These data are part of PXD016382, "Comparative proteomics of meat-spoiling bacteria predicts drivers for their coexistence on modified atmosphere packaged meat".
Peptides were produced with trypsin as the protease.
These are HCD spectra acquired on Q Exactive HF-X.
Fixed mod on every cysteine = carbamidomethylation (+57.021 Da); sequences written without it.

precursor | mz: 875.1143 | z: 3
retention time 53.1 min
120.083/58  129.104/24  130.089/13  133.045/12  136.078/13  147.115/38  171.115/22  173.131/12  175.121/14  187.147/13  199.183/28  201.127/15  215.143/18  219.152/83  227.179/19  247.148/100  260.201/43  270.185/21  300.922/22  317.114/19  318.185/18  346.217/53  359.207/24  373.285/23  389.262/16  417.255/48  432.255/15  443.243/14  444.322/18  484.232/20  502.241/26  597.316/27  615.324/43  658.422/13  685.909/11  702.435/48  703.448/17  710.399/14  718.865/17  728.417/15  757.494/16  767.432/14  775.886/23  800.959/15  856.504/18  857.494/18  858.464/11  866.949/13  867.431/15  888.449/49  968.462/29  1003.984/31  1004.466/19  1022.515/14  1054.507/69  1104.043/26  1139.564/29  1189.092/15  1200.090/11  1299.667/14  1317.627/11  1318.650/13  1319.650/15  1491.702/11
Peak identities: 147.115: y1 | 260.201: y2 | 373.285: y3 | 187.147: y3²⁺ | 444.322: y4 | 888.449: y16²⁺ | 1003.984: y18²⁺ | 1054.507: y19²⁺ | 1104.043: y20²⁺ | 1139.564: y21²⁺ | 1189.092: y22²⁺ | 247.148: b2 | 346.217: b3 | 417.255: b4 | 129.104: y1-H2O | 130.089: y1-NH3 | 858.464: y8-CH4SO | 1022.515: y19-CH4SO²⁺ | 219.152: a2 | 389.262: a4 | 171.115: internal VA | 173.131: internal VT-CO | 199.183: internal LL-CO | 201.127: internal VT | 227.179: internal LL | 270.185: internal VVA | 120.083: Imm-F | 133.045: Imm-C(cam) | 136.078: Imm-Y
Peptide matches:
* FVVAVTACPNGIAHTYM[Oxidation]SEDALLK, 90%
Formula: C116H183N29O36S2
Calculated monoisotopic mass: 2622.2822 Da
Intensity explained: 58%
Bonds covered: 10 of 23